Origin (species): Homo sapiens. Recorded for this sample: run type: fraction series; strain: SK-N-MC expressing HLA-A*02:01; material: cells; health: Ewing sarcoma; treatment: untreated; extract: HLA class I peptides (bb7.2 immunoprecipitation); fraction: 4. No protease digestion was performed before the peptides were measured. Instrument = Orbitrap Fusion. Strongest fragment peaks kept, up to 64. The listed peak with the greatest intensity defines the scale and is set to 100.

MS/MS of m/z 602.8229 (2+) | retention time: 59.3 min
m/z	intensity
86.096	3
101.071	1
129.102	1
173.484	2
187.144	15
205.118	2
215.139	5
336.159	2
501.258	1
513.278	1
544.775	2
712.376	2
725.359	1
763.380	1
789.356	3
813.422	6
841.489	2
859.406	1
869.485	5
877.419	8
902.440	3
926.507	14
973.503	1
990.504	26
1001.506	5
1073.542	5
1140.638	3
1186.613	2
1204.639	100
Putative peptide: TILNDRGVGM[+15.9949]L
P(correct): 99%
Mods: oxidation on M10; Formula: C50H89N15O17S; Monoisotopic mass: 1203.6282 Da; Precursor error: +2.6 ppm; Share of listed intensity explained: 86%; Bonds covered: 6 of 10; Protein match: Nck-associated protein 1 (NCKAP1, Q9Y2A7); Residues: 18-28; Organism: Homo sapiens; Neutral mass: 1203.631 Da
Fragment annotation:
* 86.096 = Imm-L/I
* 187.144 = a2
* 215.139 = b2
* 336.159 = y3
* 763.380 = y7
* 813.422 = y8-64
* 841.489 = a8
* 859.406 = y8-18
* 869.485 = b8
* 877.419 = y8
* 926.507 = b9
* 990.504 = y9
* 1073.542 = b10
* 1204.639 = p
Looks chimeric with: RQLDM[+15.9949]ELVSV (2+, m/z 603.32): y2 205.118, b4 513.278, b6 789.356, b7 902.440, b8 1001.506